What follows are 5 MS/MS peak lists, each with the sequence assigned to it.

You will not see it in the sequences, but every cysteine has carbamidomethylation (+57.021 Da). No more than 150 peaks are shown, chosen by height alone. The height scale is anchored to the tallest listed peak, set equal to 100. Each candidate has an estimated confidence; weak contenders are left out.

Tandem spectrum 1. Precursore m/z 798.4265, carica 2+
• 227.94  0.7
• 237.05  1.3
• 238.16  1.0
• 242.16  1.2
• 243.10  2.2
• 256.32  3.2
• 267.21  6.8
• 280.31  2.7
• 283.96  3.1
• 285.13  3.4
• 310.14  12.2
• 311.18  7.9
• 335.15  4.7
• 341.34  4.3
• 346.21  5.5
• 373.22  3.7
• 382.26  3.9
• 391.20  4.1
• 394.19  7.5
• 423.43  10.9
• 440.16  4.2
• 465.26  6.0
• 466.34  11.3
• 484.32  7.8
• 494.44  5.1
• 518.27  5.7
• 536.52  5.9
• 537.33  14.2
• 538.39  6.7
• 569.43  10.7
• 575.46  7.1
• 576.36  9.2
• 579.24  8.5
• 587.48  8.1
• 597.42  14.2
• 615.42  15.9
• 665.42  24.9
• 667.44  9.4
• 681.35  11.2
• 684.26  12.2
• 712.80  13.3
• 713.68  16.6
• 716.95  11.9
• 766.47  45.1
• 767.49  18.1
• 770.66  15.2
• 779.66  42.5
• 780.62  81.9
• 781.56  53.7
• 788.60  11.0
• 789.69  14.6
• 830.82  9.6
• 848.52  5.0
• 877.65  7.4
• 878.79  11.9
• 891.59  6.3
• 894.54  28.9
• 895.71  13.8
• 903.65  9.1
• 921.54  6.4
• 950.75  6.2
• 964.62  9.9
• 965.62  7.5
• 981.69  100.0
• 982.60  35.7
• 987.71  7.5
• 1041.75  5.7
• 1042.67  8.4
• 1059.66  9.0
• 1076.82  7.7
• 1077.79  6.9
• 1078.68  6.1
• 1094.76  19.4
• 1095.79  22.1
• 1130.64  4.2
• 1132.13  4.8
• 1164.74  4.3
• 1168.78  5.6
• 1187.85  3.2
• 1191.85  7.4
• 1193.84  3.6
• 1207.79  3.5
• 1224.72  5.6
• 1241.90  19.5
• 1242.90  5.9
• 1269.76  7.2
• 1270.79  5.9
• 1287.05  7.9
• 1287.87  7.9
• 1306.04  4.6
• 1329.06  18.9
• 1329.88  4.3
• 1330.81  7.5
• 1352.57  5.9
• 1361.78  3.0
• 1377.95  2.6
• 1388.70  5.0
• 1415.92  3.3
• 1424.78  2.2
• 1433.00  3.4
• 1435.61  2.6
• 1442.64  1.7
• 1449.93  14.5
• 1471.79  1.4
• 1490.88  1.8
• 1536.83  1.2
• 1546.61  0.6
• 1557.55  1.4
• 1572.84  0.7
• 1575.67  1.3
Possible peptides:
- GPLSFLSQTQNLYK | 99%
Formula: C73H114N18O22 | Intensity explained: 44% | Backbone bonds with an ion: 10 of 13 | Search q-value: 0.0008 | Precursor neutral mass: 1594.838 Da
Explained peaks: 310.14 -> y_2; 423.43 -> y_3; 484.32 -> b_5-H2O; 537.33 -> y_4; 538.39 -> y_4 M+1; 587.48 -> a_6; 597.42 -> b_6-H2O; 615.42 -> b_6; 665.42 -> y_5; 766.47 -> y_6; 767.49 -> y_6 M+1; 789.69 -> precursor-H2O++; 894.54 -> y_7; 895.71 -> y_7 M+1; 903.65 -> a_9; 964.62 -> y_8-NH3; 965.62 -> y_8-NH3 M+1; 981.69 -> y_8; 982.60 -> y_8 M+1; 1041.75 -> b_10-H2O; 1042.67 -> b_10-NH3; 1059.66 -> b_10; 1094.76 -> y_9; 1224.72 -> y_10-NH3; 1241.90 -> y_10; 1242.90 -> y_10 M+1; 1269.76 -> b_12-NH3; 1270.79 -> b_12-NH3 M+1; 1424.78 -> y_12-NH3; 1449.93 -> b_13

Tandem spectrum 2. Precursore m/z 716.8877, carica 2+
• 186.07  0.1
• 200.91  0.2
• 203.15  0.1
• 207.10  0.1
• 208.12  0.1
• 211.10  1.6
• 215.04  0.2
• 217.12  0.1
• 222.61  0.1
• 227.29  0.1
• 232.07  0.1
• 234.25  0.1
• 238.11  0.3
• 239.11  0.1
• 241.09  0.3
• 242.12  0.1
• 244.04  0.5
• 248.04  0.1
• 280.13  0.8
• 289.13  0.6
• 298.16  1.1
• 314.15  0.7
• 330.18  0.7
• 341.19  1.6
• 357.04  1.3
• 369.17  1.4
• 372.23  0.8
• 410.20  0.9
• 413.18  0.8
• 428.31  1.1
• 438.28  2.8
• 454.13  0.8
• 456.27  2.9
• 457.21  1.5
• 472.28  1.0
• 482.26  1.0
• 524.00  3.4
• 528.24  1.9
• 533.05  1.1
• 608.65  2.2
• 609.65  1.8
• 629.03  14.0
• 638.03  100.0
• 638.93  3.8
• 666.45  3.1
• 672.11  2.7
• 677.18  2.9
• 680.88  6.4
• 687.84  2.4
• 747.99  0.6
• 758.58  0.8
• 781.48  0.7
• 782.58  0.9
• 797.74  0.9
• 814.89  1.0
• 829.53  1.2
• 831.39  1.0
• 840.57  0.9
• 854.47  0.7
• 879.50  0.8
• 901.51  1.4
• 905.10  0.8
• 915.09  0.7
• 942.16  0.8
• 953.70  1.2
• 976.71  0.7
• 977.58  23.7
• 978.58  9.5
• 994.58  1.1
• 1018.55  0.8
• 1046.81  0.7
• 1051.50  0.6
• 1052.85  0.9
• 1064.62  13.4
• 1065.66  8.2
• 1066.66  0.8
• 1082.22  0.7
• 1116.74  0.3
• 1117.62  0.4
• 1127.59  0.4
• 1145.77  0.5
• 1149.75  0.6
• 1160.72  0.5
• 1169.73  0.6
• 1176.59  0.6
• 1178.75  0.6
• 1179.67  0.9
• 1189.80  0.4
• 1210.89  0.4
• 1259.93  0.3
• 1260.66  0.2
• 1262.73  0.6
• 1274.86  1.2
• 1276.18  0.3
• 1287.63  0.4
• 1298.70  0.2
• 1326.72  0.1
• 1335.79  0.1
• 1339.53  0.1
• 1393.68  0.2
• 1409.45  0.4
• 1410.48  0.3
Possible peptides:
- ASPLSPVDLATFSK | 90%
Formula: C65H105N15O21 | Intensity explained: 70% | Backbone bonds with an ion: 4 of 13 | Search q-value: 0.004 | Precursor neutral mass: 1431.761 Da
Explained peaks: 438.28 -> b_5-H2O; 456.27 -> b_5; 524.00 -> y_10-H2O++; 629.03 -> y_12-H2O++; 638.03 -> y_12++; 666.45 -> y_6; 977.58 -> y_9; 978.58 -> y_9 M+1; 1064.62 -> y_10; 1065.66 -> y_10 M+1

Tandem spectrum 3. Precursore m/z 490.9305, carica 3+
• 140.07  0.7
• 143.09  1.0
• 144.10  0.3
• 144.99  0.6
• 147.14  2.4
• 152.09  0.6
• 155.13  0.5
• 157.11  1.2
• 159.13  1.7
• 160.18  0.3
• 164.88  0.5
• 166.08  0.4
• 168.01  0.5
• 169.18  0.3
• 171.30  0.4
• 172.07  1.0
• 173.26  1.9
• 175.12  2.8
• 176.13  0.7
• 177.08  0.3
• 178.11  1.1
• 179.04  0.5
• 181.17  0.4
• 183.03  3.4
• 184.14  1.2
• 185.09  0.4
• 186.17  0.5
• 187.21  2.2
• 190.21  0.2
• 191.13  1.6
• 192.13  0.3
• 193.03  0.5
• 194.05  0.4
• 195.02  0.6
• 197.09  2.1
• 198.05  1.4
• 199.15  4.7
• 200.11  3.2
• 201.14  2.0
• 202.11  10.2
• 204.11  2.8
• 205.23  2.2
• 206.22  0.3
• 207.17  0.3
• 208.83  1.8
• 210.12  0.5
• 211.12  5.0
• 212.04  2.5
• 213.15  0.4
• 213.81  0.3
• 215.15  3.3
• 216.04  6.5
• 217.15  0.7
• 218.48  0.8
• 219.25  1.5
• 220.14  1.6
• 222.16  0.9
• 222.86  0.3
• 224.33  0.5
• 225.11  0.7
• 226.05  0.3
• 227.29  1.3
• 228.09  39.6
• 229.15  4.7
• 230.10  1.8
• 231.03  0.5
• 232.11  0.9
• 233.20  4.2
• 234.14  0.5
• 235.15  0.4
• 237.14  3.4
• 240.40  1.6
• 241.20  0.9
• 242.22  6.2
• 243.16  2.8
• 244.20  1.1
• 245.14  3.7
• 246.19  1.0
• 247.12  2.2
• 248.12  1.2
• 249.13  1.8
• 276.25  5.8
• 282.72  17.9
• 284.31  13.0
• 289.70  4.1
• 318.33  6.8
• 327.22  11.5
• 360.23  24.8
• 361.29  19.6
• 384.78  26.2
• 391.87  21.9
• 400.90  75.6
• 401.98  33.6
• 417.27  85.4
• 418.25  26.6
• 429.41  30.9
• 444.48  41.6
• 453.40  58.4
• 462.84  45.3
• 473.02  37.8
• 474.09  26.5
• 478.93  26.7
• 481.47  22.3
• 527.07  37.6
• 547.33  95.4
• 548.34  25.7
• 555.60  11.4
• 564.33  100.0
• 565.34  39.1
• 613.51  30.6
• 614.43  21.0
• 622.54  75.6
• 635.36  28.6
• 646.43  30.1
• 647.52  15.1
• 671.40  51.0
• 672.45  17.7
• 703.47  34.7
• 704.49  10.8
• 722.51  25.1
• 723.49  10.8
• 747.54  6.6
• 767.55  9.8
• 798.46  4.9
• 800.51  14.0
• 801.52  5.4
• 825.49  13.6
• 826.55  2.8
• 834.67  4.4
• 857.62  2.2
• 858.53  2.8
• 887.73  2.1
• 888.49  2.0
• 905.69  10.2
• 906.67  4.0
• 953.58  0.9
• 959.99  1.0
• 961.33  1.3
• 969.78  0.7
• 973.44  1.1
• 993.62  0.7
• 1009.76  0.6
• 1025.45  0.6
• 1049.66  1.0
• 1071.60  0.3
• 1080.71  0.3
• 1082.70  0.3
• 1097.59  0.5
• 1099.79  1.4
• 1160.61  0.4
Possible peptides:
- INPTTSGPGVSALEK | 99%
Formula: C63H107N17O23 | Intensity explained: 44% | Backbone bonds with an ion: 9 of 14 | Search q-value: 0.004 | Precursor neutral mass: 1469.770 Da
Explained peaks: 147.14 -> y_1; 211.12 -> b_2-NH3; 228.09 -> b_2; 276.25 -> y_2; 327.22 -> b_7-H2O++; 384.78 -> b_8++; 391.87 -> y_8-H2O++; 400.90 -> y_8++; 429.41 -> y_9++; 462.84 -> b_10++; 473.02 -> y_10++; 547.33 -> y_5; 548.34 -> y_5 M+1; 622.54 -> y_13++; 646.43 -> y_6; 647.52 -> y_6 M+1; 671.40 -> b_7; 672.45 -> b_7 M+1; 703.47 -> y_7; 704.49 -> y_7 M+1; 800.51 -> y_8; 801.52 -> y_8 M+1; 825.49 -> b_9; 826.55 -> b_9 M+1; 857.62 -> y_9

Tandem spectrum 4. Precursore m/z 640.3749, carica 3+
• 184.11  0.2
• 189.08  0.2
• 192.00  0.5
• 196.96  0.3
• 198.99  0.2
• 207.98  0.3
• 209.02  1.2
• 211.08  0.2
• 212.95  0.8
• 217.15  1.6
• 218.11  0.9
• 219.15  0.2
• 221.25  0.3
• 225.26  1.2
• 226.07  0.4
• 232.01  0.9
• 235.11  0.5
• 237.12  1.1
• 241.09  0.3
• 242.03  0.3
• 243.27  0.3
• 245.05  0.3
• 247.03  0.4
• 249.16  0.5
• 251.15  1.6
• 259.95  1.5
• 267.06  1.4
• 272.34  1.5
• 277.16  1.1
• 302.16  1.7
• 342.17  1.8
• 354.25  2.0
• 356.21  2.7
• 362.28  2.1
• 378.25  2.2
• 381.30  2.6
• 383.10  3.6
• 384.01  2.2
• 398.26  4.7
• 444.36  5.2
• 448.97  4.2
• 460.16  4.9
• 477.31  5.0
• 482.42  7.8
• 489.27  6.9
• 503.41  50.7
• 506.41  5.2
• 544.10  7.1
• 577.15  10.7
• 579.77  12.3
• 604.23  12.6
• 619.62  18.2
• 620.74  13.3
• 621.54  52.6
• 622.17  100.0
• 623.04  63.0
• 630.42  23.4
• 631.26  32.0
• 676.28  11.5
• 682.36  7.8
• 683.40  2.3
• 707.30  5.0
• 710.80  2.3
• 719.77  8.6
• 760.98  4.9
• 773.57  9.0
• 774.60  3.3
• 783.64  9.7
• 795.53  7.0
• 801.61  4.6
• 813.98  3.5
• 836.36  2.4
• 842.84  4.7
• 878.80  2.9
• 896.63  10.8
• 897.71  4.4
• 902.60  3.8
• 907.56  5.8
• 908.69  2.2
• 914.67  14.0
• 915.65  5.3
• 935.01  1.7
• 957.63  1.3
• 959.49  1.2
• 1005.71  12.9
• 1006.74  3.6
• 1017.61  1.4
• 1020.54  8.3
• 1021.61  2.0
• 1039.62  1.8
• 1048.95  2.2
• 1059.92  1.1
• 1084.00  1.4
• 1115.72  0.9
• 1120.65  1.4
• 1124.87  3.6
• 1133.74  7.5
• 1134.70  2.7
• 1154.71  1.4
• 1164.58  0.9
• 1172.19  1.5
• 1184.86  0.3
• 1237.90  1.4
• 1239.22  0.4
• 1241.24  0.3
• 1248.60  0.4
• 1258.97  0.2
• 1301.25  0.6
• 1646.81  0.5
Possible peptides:
- LPTVSTTTIPILLSTYAK | 90%
Formula: C89H151N19O27 | Intensity explained: 30% | Backbone bonds with an ion: 8 of 17 | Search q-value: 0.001 | Precursor neutral mass: 1918.103 Da
Explained peaks: 381.30 -> y_3; 398.26 -> y_7++; 448.97 -> b_9-H2O++; 482.42 -> y_4; 503.41 -> y_9++; 506.41 -> b_10++; 619.62 -> b_12++; 676.28 -> b_13++; 719.77 -> b_14++; 760.98 -> b_15-H2O++; 773.57 -> a_8; 783.64 -> b_8-H2O; 795.53 -> y_7; 801.61 -> b_8; 896.63 -> b_9-H2O; 897.71 -> b_9-H2O M+1; 914.67 -> b_9; 915.65 -> b_9 M+1; 1005.71 -> y_9; 1006.74 -> y_9 M+1; 1124.87 -> b_11

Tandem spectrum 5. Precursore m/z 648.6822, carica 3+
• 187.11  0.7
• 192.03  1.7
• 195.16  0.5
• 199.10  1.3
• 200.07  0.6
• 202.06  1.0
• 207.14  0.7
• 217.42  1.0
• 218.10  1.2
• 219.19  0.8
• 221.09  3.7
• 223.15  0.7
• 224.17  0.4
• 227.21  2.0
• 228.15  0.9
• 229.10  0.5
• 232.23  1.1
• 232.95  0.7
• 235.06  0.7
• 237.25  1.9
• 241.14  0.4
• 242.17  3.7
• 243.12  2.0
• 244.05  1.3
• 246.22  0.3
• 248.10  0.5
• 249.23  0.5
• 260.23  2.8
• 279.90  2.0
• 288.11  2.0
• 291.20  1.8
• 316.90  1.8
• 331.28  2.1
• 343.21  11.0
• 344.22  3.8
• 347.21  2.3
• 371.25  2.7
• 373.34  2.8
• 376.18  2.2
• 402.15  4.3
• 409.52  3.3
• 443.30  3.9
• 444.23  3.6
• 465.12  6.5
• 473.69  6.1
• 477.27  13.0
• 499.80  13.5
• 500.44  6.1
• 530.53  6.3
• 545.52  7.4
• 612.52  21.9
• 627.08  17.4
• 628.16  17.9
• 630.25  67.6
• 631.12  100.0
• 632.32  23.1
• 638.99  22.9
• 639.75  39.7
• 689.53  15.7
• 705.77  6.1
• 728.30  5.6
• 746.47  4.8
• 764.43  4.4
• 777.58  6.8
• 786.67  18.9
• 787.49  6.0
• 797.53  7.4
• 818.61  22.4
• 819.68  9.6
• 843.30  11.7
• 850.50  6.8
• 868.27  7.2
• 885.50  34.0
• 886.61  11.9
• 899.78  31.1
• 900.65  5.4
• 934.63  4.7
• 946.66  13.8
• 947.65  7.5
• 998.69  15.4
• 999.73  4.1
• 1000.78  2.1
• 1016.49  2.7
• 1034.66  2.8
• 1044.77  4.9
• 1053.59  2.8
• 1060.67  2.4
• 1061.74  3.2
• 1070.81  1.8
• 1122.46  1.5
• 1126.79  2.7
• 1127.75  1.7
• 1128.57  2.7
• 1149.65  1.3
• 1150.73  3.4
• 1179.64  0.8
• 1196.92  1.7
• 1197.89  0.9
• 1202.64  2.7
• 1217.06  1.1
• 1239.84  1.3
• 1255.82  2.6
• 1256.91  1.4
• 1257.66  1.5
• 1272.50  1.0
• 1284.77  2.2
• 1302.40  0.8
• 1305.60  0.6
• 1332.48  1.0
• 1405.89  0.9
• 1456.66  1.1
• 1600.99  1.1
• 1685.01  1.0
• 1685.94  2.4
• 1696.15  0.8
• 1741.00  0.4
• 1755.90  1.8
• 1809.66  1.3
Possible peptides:
- LPFGEIEVLQENSDLIK | 99%
Formula: C88H142N20O29 | Intensity explained: 31% | Backbone bonds with an ion: 7 of 16 | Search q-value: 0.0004 | Precursor neutral mass: 1943.025 Da
Explained peaks: 260.23 -> y_2; 373.34 -> y_3; 443.30 -> b_8++; 499.80 -> b_9++; 530.53 -> y_9++; 689.53 -> y_6; 777.58 -> b_14-H2O++; 786.67 -> b_14++ or b_7; 818.61 -> y_7; 819.68 -> y_7 M+1; 843.30 -> b_15++; 885.50 -> b_8; 886.61 -> b_8 M+1; 899.78 -> b_16++; 946.66 -> y_8; 947.65 -> y_8 M+1; 998.69 -> b_9; 999.73 -> b_9 M+1; 1126.79 -> b_10; 1127.75 -> b_10 M+1; 1255.82 -> b_11; 1256.91 -> b_11 M+1; 1685.01 -> b_15

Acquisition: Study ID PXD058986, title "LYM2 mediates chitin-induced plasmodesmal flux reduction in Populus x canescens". Sampled organism(s): Populus tremula x Populus alba. The peptides come from proteins digested with trypsin. Spectra were acquired on LTQ Orbitrap Velos. The fragment scans are low resolution (about ±0.5 m/z).